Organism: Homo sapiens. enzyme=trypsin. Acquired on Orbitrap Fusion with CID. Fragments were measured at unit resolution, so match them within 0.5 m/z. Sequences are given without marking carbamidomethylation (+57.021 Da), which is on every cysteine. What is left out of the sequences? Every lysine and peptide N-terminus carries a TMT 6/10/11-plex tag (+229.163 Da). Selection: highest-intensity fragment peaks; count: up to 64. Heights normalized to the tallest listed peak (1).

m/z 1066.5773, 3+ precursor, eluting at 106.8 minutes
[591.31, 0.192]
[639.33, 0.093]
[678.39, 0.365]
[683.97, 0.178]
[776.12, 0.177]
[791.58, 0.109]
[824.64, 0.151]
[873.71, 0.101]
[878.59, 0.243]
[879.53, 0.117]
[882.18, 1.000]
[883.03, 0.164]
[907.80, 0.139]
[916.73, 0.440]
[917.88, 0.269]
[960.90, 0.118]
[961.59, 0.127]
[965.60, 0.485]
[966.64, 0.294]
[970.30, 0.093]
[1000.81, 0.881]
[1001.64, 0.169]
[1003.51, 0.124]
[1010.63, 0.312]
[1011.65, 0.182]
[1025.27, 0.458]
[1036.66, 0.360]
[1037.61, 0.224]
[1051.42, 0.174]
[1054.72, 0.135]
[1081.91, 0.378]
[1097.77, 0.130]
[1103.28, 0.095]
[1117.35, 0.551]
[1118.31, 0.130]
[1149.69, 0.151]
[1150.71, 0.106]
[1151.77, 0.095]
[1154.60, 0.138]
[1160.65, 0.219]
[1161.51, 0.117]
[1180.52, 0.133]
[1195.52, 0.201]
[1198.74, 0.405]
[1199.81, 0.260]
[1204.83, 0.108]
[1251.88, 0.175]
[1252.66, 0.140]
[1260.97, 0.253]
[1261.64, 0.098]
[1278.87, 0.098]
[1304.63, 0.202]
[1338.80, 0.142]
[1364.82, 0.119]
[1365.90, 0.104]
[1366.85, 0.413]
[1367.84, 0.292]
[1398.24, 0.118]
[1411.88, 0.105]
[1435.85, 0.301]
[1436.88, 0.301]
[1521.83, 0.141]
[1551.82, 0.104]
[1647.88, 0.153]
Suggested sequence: RTPNNVVSTPAPSPDASQLASSLSSQK, 99%
Modifications: only the fixed ones
Calculated mass: 3196.7094 Da
Mass error: +0.2 ppm
Cleavages seen: 15 of 26
Organism: Homo sapiens
Measured neutral mass: 3196.710 Da
Marked peaks:
  591.31 y3
  678.39 y4
  791.58 y5
  878.59 y6
  965.60 y7
  1036.66 y8
  1149.69 y9
  1364.82 y11
  1435.85 y12
  916.73 y16^2
  1000.81 y18^2
  1051.42 y19^2
  1010.63 b7
  1097.77 b8
  1198.74 b9
  1366.85 b11
  683.97 b11^2
  882.18 b15^2
  960.90 b17^2
  1025.27 b18^2
  1081.91 b19^2
  1117.35 b20^2
  1160.65 b21^2
  1260.97 b23^2
  1411.88 b26^2
  1251.88 b23-H2O^2
  776.12 y13^2 or b13^2
  824.64 y14^2 or b14^2
  1338.80 a11 or b25-H2O^2
  1647.88 y14 or b14
  879.53 y6 isotope
  966.64 y7 isotope
  1011.65 b7 isotope
  1037.61 y8 isotope
  1150.71 y9 isotope
  1199.81 b9 isotope
  1365.90 y11 isotope
  1367.84 b11 isotope
  1436.88 y12 isotope